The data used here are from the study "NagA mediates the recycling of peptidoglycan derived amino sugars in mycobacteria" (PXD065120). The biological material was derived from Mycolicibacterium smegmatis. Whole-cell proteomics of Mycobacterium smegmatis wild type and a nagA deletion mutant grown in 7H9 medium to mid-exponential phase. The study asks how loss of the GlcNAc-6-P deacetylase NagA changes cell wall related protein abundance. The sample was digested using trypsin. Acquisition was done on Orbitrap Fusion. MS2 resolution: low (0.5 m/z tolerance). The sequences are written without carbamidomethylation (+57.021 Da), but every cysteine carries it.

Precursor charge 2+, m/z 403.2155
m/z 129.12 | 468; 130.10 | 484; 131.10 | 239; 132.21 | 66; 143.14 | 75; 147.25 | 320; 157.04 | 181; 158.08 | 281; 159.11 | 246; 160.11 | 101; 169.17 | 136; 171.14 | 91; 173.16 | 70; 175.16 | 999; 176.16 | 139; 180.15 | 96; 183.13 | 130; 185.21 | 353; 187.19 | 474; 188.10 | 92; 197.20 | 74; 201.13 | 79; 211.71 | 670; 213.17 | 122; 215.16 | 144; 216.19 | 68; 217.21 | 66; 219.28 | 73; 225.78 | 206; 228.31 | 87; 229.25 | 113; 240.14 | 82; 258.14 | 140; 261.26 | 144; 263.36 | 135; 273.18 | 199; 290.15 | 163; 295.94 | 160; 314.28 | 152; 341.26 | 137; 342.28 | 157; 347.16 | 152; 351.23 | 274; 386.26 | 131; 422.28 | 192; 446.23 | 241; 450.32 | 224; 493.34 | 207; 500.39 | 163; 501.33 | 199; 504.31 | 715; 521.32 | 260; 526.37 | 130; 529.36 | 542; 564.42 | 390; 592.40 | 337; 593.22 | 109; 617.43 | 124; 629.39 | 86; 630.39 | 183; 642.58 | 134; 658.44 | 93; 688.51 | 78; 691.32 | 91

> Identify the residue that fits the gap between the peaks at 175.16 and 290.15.
Subtraction gives 114.99, which matches the residue mass of aspartate (D) (115.03).

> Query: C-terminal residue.
Arginine [R].

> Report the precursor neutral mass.
That works out to 804.416 Da: (m/z − 1.00728) × 2.

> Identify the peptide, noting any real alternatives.
VLM[Oxidation]VGDR [near certain, 98%]

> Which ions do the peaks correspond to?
[(175.16, "y1"), (185.21, "a2"), (158.08, "y1-NH3"), (446.23, "y4"), (157.04, "y1-H2O"), (290.15, "y2"), (342.28, "b3-H2O"), (347.16, "y3"), (213.17, "b2"), (688.51, "y6-H2O")]

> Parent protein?
Tyrosine-protein kinase PtkA (MSMEG_4308, A0R097), residues 174 to 180.

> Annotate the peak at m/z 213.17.
mz=213.17; ion=b2; description=the first 2 residues (VL), charge 1+

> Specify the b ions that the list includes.
b2.